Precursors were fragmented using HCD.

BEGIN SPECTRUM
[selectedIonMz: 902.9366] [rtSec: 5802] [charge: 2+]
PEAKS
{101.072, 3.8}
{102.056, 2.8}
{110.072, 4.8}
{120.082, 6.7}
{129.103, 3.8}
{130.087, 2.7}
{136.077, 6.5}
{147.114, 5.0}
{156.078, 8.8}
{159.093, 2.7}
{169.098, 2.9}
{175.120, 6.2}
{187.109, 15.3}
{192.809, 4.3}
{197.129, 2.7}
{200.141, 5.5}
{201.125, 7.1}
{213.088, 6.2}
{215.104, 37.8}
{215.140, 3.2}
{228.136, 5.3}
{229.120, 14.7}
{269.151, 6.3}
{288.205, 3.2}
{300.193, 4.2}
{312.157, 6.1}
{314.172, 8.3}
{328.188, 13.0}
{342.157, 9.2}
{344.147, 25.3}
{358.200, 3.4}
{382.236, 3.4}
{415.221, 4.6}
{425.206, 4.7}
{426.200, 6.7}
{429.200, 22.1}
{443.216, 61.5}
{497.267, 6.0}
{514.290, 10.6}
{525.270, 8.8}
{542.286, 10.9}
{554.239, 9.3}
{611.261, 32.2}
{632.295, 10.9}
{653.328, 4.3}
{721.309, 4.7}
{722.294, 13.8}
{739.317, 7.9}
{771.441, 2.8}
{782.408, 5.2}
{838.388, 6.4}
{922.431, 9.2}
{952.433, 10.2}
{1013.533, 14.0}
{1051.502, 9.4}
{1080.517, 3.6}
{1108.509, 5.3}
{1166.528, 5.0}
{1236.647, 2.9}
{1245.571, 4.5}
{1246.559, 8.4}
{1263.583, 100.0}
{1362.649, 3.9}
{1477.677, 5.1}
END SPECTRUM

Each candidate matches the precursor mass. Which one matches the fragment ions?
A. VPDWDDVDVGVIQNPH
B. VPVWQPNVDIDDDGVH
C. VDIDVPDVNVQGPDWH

The answer is VDIDVPDVNVQGPDWH, option C. Matched b and y ion counts: 3 for A, 2 for B and 17 for C.

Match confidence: 0.99
Annotation: {"101.072": "immonium Q", "110.072": "immonium H", "156.078": "y1", "159.093": "immonium W", "187.109": "a2", "197.129": "int(VP)", "200.141": "int(VQ-28)", "201.125": "int(DI-28)", "213.088": "int(PD)", "215.104": "b2", "228.136": "int(VQ)", "229.120": "int(DI)", "300.193": "a3", "312.157": "int(DVP)", "328.188": "b3", "342.157": "y2", "344.147": "int(DID)", "415.221": "a4", "425.206": "b4-18", "426.200": "int(PDVN)", "443.216": "b4", "514.290": "a5", "525.270": "int(PDVNV)", "542.286": "b5", "554.239": "y4", "611.261": "y5", "632.295": "y11^2", "653.328": "int(PDVNVQ)", "721.309": "y6-18", "722.294": "y6-17", "739.317": "y6", "838.388": "y7", "952.433": "y8", "1051.502": "y9", "1166.528": "y10", "1245.571": "y11-18", "1246.559": "y11-17", "1263.583": "y11", "1362.649": "y12", "1477.677": "y13"}